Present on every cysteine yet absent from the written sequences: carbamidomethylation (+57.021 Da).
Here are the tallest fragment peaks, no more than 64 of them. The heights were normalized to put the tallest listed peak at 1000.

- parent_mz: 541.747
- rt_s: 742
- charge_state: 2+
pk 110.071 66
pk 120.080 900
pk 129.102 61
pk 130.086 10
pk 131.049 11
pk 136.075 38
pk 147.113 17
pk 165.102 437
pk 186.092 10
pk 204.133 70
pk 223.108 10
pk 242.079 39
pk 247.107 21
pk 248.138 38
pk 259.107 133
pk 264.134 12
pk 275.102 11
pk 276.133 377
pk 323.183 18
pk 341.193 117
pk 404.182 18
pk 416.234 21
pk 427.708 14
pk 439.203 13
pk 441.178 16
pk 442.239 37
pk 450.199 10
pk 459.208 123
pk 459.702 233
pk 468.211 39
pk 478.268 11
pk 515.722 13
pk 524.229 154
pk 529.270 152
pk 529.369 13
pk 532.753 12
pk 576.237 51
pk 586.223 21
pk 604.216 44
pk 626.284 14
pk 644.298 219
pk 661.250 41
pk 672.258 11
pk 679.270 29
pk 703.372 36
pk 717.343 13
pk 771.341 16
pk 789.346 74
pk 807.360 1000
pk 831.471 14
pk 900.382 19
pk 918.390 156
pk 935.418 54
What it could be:
1) FQYDSTHGK	0.99
Mods: none; Chemical formula: C48H67N13O16; Backbone bonds with an ion: 8 of 8; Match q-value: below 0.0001; From protein: Glyceraldehyde-3-phosphate dehydrogenase (GAPDH, P04406); Position in protein: 47-55; Protein's organism: Homo sapiens; Observed mass: 1081.479 Da; Stretches of unproven order: none
Marked peaks:
147.113: y1+
204.133: y2+
341.193: y3+
442.239: y4+
529.270: y5+
644.298: y6+
807.360: y7+
404.182: y7++
935.418: y8+
468.211: y8++
276.133: b2+
129.102: y1-H2O+
130.086: y1-NH3+
323.183: y3-H2O+
626.284: y6-H2O+
789.346: y7-H2O+
459.208: y8-H2O++
459.702: y8-NH3++
259.107: b2-NH3+
248.138: a2+
110.071: Imm-H
120.080: Imm-F
136.075: Imm-Y

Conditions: Sampled organism(s): Homo sapiens. Conditions of this sample: material: colon biopsy tissue; clinical group: severe ulcerative colitis; treatment: none (no infliximab history). The proteins underwent trypsin digestion. MS instrument: Orbitrap Exploris 480 | fragmentation: HCD.